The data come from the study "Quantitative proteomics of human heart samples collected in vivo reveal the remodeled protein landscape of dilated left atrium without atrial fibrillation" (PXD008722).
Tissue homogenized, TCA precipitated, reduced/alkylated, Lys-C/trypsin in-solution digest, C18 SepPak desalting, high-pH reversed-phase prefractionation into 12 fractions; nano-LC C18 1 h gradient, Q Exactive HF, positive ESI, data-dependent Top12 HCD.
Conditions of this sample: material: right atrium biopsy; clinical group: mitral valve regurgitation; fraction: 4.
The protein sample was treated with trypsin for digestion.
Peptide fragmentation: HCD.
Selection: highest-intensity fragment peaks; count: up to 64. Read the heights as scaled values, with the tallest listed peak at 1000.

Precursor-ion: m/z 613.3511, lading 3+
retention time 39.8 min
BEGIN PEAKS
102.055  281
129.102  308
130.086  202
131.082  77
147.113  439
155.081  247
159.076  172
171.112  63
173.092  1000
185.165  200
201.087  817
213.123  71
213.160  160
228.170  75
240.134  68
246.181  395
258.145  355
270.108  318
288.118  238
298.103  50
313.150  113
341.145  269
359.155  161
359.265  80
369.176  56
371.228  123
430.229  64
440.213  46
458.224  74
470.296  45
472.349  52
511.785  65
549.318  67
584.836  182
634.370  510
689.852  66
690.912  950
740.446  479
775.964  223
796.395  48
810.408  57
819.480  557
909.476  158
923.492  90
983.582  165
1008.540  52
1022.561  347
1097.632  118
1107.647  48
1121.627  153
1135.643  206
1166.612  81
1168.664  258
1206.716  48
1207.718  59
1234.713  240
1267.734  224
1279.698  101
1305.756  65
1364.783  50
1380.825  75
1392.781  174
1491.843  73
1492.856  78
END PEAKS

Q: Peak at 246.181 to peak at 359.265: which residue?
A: gap=113.084; residue=leucine or isoleucine (L/I); residue mass=113.084

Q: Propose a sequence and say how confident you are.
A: AESAVIVANPREEIIVK
Chance of being right: 99%

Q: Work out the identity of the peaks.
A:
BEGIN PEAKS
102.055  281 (imm E)
129.102  308 (y1-H2O)
130.086  202 (y1-NH3)
131.082  77 (internal SA-CO)
147.113  439 (y1)
155.081  247 (none)
159.076  172 (internal SA)
171.112  63 (internal AV)
173.092  1000 (a2)
185.165  200 (internal VI-CO)
201.087  817 (b2)
213.123  71 (none)
213.160  160 (internal VI)
228.170  75 (y2-H2O)
240.134  68 (internal SAV-H2O)
246.181  395 (y2)
258.145  355 (internal SAV)
270.108  318 (b3-H2O)
288.118  238 (b3)
298.103  50 (none)
313.150  113 (none)
341.145  269 (b4-H2O)
359.155  161 (b4)
359.265  80 (y3)
369.176  56 (none)
371.228  123 (internal SAVI)
430.229  64 (a5)
440.213  46 (b5-H2O)
458.224  74 (b5)
470.296  45 (none)
472.349  52 (y4)
511.785  65 (none)
549.318  67 (y9²⁺)
584.836  182 (y10²⁺)
634.370  510 (y11²⁺)
689.852  66 (none)
690.912  950 (y12²⁺)
740.446  479 (y13²⁺)
775.964  223 (y14²⁺)
796.395  48 (none)
810.408  57 (none)
819.480  557 (y15²⁺)
909.476  158 (none)
923.492  90 (none)
983.582  165 (y8)
1008.540  52 (none)
1022.561  347 (none)
1097.632  118 (y9)
1107.647  48 (none)
1121.627  153 (none)
1135.643  206 (none)
1166.612  81 (none)
1168.664  258 (y10)
1206.716  48 (none)
1207.718  59 (none)
1234.713  240 (none)
1267.734  224 (y11)
1279.698  101 (none)
1305.756  65 (none)
1364.783  50 (none)
1380.825  75 (y12)
1392.781  174 (none)
1491.843  73 (none)
1492.856  78 (none)
END PEAKS